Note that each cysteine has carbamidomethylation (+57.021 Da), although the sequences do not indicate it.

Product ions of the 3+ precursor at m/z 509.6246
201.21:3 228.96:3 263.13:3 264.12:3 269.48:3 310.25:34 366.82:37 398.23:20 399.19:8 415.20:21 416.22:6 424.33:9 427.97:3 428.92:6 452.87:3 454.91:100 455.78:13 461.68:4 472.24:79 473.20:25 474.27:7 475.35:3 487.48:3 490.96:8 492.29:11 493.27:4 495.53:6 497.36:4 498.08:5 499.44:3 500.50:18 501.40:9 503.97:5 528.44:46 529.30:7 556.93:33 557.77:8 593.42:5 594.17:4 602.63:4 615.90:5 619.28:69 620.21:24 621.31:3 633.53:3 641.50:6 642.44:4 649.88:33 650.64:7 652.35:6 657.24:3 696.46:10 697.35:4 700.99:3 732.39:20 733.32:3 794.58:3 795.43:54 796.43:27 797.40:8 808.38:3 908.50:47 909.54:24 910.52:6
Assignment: VPSLGEIVLFGGNPK
Est. probability: 0.90
Lower-ranked matches: nothing close
Molecular formula: C71H115N17O20 | Calculated mass: 1525.8504 Da | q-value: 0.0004 | From protein: Uncharacterized protein (KP509_34G001900, A0A8T2QI90) | Organism: Ceratopteris richardii
Assigned peaks: 415.20 is y(4) | 472.24 is y(5) | 619.28 is y(6) | 310.25 is y(6)^2 | 732.39 is y(7) | 366.82 is y(7)^2 | 696.46 is b(7) | 795.43 is b(8) | 908.50 is b(9) | 454.91 is b(9)^2 | 528.44 is b(10)^2 | 556.93 is b(11)^2 | 398.23 is b(8)^2 or y(4)-NH3 | 473.20 is y(5)+i | 620.21 is y(6)+i | 697.35 is b(7)+i | 733.32 is y(7)+i | 796.43 is b(8)+i | 909.54 is b(9)+i

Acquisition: The sample was taken from Ceratopteris richardii. Recorded for this sample: run type: fraction series; material: frond extract; extract: native extract, size exclusion chromatography. The protein sample was treated with trypsin for digestion. Run on Orbitrap Fusion. Fragment tolerance: 0.5 m/z.